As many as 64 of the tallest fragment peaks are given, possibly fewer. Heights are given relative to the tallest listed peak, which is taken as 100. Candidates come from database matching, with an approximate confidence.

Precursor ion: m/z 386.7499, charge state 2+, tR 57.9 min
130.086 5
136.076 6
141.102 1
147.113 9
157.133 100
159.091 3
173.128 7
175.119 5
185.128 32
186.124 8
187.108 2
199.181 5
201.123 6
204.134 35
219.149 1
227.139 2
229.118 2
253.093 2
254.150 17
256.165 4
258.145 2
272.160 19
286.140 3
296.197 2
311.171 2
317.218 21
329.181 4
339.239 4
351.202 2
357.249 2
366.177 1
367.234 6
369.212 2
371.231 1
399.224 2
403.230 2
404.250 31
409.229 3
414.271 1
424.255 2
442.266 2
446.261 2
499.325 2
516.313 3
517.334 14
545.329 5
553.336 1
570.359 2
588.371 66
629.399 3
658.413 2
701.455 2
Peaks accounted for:
147.113 y_1
204.134 y_2
317.218 y_3
404.250 y_4
517.334 y_5
588.371 y_6
701.455 y_7
185.128 b_2
256.165 b_3
130.086 y_1-17
186.124 y_2-18
187.108 y_2-17
499.325 y_5-18
570.359 y_6-18
157.133 a_2
173.128 internal LS-28
201.123 internal LS
254.150 internal ALS-18
258.145 internal SLG
272.160 internal ALS
371.231 internal LSLG
Interpretation: AIALSLGK
Probability: 99%
Also possible: none
Modified residues: none; Chemical formula: C35H65N9O10; Calculated mass: 771.4854 Da; Cleavages seen: 7 of 7; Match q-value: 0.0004; Source protein: 3-oxoacyl-[acyl-carrier-protein] reductase (KK1_019904, A0A151U8T0); Protein positions: 93-100; Organism: Cajanus cajan; Stretches of unproven order: none

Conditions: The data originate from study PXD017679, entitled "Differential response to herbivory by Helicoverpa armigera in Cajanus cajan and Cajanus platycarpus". The sample analysed here came from Cajanus cajan. Sample details: material: leaf. Enzymatic digestion was performed using trypsin. Data acquired on Q Exactive HF.